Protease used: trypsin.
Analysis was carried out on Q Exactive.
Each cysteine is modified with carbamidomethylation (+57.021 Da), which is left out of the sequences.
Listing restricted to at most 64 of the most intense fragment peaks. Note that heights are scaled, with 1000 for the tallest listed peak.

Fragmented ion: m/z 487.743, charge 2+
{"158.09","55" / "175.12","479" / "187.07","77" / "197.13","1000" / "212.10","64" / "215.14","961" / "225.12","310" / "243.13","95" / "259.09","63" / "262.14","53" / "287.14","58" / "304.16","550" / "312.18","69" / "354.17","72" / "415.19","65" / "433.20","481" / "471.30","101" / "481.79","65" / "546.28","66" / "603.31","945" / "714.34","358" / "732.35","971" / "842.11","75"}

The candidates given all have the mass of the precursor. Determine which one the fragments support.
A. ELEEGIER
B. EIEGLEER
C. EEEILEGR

It is B, EIEGLEER. Totals of matched b and y ions: 5 for A, 7 for B and 2 for C.

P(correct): 0.99
Assigned peaks: 158.09: y1-NH3+; 175.12: y1+; 187.07: internal EG; 215.14: a2+; 225.12: b2-H2O+; 243.13: b2+; 259.09: internal EE; 287.14: y2-NH3+; 304.16: y2+; 354.17: b3-H2O+; 415.19: y3-H2O+; 433.20: y3+; 546.28: y4+; 603.31: y5+; 714.34: y6-H2O+; 732.35: y6+